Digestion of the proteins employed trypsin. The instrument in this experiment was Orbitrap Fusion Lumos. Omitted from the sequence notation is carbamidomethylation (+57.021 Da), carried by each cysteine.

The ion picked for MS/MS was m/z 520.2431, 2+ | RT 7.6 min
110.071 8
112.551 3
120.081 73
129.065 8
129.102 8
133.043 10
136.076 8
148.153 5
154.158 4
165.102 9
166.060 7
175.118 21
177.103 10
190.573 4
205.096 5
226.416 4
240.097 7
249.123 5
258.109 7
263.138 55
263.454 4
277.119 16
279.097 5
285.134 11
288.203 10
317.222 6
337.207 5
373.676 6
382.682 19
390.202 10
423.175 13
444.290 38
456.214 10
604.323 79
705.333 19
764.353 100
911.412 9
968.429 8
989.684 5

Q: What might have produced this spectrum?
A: AGFCCGVIR
Estimated confidence: 99%

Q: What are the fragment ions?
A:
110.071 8 unknown
112.551 3 unknown
120.081 73 imm(F)
129.065 8 b2
129.102 8 unknown
133.043 10 imm(C(cam))
136.076 8 unknown
148.153 5 unknown
154.158 4 unknown
165.102 9 unknown
166.060 7 unknown
175.118 21 y1
177.103 10 int GF-CO
190.573 4 unknown
205.096 5 int GF
226.416 4 unknown
240.097 7 unknown
249.123 5 unknown
258.109 7 unknown
263.138 55 unknown
263.454 4 unknown
277.119 16 unknown
279.097 5 unknown
285.134 11 unknown
288.203 10 y2
317.222 6 unknown
337.207 5 unknown
373.676 6 unknown
382.682 19 y6(2+)
390.202 10 unknown
423.175 13 unknown
444.290 38 y4
456.214 10 y7(2+)
604.323 79 y5
705.333 19 unknown
764.353 100 y6
911.412 9 y7
968.429 8 y8
989.684 5 unknown

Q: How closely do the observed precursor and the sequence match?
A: Compared with the calculated m/z (520.2442), the error amounts to -2.2 ppm.

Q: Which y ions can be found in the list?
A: y1, y2, y4, y5, y6, y7 and y8.